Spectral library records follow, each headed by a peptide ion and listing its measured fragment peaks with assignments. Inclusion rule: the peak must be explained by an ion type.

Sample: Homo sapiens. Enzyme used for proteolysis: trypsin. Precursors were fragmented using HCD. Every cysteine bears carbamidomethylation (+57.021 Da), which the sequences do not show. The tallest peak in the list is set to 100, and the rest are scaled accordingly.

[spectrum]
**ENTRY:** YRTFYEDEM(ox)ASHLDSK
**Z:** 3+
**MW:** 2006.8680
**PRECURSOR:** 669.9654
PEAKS
1104.449 [23] <b8>
975.423 [47] <b7>
888.372 [50] <b14 2+ M+1>
887.873 [40] <b14 2+>
860.388 [21] <b6>
757.379 [30] <y7>
731.349 [9] <b5>
686.341 [10] <y6>
664.297 [20] <precursor-NH3 3+>
599.313 [11] <y5>
568.282 [19] <b4>
462.254 [8] <y4>
453.211 [9] <internal-SHLD>
452.714 [7] <y8 2+>
408.140 [20] <internal-YED>
390.131 [18] <internal-YED-H2O>
366.178 [8] <b5 2+>
349.172 [10] <y3>
303.145 [10] <b2-NH3>
234.145 [100] <y2>
216.134 [20] <y2-H2O>
166.087 [9] <y3-H2O 2+>
147.113 [38] <y1>
136.076 [45] <immonium Y>
130.086 [36] <y1-NH3>
129.102 [58] <y1-H2O>
120.081 [60] <immonium F>
110.071 [60] <immonium H>
102.055 [45] <immonium E>
ID confidence: 0.99

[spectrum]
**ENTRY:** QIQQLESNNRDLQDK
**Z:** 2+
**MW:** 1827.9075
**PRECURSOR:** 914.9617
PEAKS
1459.717 [54] <y12>
1331.654 [73] <y11>
1326.638 [21] <b11>
1218.568 [69] <y10>
1089.525 [63] <y9>
906.453 [87] <precursor-NH3 2+>
905.957 [43] <precursor-H2O 2+>
503.280 [24] <y4>
498.264 [20] <b4>
481.240 [29] <b4-NH3>
480.262 [12] <b4-H2O>
390.200 [23] <y3>
373.174 [8] <y3-NH3>
372.189 [9] <y3-H2O>
370.208 [55] <b3>
353.181 [53] <b3-NH3>
352.196 [18] <b3-H2O>
262.140 [38] <y2>
257.124 [25] <internal-QQ>
242.150 [66] <b2>
225.125 [11] <b2-NH3>
224.140 [10] <b2-H2O>
214.155 [100] <a2>
147.113 [20] <y1>
129.102 [12] <y1-H2O>
101.071 [43] <a1>
ID confidence: 0.99